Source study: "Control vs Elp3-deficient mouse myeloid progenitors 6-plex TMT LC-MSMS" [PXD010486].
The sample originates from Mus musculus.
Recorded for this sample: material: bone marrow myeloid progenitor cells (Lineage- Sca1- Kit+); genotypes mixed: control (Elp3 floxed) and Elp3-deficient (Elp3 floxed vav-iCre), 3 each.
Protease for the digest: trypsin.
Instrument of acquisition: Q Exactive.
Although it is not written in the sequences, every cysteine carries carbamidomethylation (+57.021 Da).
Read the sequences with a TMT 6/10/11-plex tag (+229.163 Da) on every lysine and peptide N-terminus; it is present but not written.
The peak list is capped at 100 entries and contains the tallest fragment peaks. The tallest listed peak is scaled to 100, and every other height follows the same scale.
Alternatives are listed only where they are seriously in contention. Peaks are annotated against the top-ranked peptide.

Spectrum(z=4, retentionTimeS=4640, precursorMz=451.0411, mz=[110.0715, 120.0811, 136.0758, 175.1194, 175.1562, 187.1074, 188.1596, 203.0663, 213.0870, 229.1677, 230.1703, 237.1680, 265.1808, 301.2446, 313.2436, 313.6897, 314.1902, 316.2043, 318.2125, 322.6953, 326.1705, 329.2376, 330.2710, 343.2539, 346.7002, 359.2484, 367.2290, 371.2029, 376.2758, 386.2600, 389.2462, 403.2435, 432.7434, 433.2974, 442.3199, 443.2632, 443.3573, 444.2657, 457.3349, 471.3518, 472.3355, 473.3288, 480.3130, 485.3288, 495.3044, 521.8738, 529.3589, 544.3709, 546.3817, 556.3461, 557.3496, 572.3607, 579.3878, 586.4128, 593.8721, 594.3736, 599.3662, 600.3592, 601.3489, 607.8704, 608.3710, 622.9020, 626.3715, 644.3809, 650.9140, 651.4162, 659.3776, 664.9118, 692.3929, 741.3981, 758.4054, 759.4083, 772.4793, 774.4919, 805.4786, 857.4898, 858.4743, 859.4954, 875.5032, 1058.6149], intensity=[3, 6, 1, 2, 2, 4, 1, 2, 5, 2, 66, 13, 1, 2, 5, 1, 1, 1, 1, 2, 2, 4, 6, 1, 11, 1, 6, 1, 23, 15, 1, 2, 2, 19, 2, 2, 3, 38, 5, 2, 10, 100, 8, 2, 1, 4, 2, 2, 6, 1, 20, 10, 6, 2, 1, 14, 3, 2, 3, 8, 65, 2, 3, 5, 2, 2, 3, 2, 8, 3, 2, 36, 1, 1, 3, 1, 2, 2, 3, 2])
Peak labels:
- 203.07: internal SD
- 230.17: intact tag
- 237.17: y2++
- 301.24: a1
- 329.24: b1
- 359.25: y1-NH3
- 376.28: y1
- 443.36: internal KI-CO
- 444.27: b2
- 457.33: internal VK
- 471.35: internal KI
- 472.34: y4++
- 473.33: y2
- 521.87: y5++
- 529.36: a3
- 557.35: b3
- 572.36: internal DVK
- 579.39: y6++
- 586.41: y3
- 599.37: b7-H2O++
- 608.37: b7++
- 622.90: y7++
- 626.37: b4-H2O
- 644.38: b4
- 664.91: b8++
- 741.40: b5-H2O
- 759.41: b5
- 858.47: b6
Proposed peptide: VDISDVKIPK (prob. 0.99)
Molecular formula: C74[13C]12H148N15[15N]3O22
Calculated monoisotopic mass: 1800.1329 Da
Precursor mass error: +1.3 ppm
Explained intensity: 70%
Bond coverage: 9 of 9
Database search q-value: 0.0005
Source protein: Large ribosomal subunit protein eL6 (Rpl6, P47911)
Organism: Mus musculus
Order taken from the database: none